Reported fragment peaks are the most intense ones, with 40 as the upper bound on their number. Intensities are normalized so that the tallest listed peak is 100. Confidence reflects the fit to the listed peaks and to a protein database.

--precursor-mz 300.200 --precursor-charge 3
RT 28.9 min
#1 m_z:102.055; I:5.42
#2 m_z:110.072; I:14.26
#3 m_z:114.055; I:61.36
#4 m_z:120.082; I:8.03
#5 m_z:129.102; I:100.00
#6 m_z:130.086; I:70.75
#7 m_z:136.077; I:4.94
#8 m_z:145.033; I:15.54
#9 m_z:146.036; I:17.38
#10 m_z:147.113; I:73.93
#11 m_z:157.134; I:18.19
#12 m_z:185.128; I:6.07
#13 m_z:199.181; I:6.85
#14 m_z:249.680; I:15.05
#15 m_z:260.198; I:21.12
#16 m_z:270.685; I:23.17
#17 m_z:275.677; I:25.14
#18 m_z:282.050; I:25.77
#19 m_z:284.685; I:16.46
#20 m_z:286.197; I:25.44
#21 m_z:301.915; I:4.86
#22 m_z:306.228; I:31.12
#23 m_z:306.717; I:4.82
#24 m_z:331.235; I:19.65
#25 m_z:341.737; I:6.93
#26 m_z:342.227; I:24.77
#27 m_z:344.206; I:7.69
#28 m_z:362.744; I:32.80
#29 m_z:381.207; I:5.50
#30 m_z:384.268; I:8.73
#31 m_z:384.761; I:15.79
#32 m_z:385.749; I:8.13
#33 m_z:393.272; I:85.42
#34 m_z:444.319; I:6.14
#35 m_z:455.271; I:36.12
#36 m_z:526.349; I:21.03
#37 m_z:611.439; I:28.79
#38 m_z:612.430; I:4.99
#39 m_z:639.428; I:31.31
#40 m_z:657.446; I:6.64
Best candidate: (+42.01)-AGRKLALK
How sure: very strong
Other contenders: n/a
Modified residues: acetylation on the N-terminus
Theoretical neutral mass: 897.5760 Da
Backbone bonds with an ion: 5 of 7
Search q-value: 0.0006
Fragment annotation: 114.055 -> b1; 129.102 -> y1-H2O; 130.086 -> y1-NH3; 147.113 -> y1; 157.134 -> LA-CO internal; 185.128 -> LA internal; 260.198 -> y2; 275.677 -> b5-H2O^2+; 284.685 -> b5^2+; 331.235 -> y3; 342.227 -> GRK internal; 384.761 -> y7-NH3^2+; 393.272 -> y7^2+; 444.319 -> y4; 455.271 -> b4

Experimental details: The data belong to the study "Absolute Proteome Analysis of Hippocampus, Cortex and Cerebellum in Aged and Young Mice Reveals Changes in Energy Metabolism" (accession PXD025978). Species: Mus musculus. Experimental condition: strain: C57BL/10J; extract: SDS lysate, MED FASP LysC and trypsin digest. The digest was prepared with trypsin. Data were collected with HCD fragmentation on Q Exactive HF.